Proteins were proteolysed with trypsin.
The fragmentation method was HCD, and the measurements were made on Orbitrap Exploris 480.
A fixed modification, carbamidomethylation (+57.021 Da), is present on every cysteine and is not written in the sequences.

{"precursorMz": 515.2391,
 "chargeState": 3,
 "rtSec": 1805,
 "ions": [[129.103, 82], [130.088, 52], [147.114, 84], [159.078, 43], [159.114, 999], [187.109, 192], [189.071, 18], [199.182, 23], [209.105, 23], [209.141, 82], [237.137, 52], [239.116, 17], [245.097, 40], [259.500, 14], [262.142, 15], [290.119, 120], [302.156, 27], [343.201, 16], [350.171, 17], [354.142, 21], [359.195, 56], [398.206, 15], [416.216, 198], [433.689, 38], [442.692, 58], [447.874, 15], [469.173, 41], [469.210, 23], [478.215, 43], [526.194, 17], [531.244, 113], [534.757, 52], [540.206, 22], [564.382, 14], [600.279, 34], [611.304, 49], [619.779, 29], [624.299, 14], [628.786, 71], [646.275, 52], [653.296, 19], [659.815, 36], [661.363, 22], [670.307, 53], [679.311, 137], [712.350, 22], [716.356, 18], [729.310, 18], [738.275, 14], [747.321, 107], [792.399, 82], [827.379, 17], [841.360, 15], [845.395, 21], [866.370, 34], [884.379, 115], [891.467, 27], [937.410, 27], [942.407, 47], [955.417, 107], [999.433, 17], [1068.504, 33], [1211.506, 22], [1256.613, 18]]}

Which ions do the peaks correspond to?
* 147.114 = y1
* 262.142 = y2
* 359.195 = y3
* 416.216 = y4
* 531.244 = y5
* 646.275 = y6
* 747.321 = y7
* 884.379 = y8
* 442.692 = y8(2+)
* 955.417 = y9
* 478.215 = y9(2+)
* 1068.504 = y10
* 534.757 = y10(2+)
* 600.279 = y11(2+)
* 628.786 = y12(2+)
* 679.311 = y13(2+)
* 187.109 = b2
* 129.103 = y1-H2O
* 130.088 = y1-NH3
* 398.206 = y4-H2O
* 729.310 = y7-H2O
* 866.370 = y8-H2O
* 433.689 = y8-H2O(2+)
* 937.410 = y9-H2O
* 469.210 = y9-H2O(2+)
* 619.779 = y12-H2O(2+)
* 670.307 = y13-H2O(2+)
* 159.114 = a2
* 159.078 = int. TG
* 189.071 = int. GM
* 209.105 = int. AH
* 239.116 = int. HT
* 290.119 = int. TGM
* 302.156 = int. GML
* 354.142 = int. HTD
* 469.173 = int. HTDN[Deamidated]

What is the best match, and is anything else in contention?
SVTGMLAHTDN[Deamidated]GPDK [almost certain]

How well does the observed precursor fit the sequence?
The error is -1.9 ppm relative to the theoretical m/z of 515.2401.

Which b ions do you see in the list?
b2.

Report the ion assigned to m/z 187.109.
m/z 187.109 = b2; the first 2 residues (SV), charge 1+.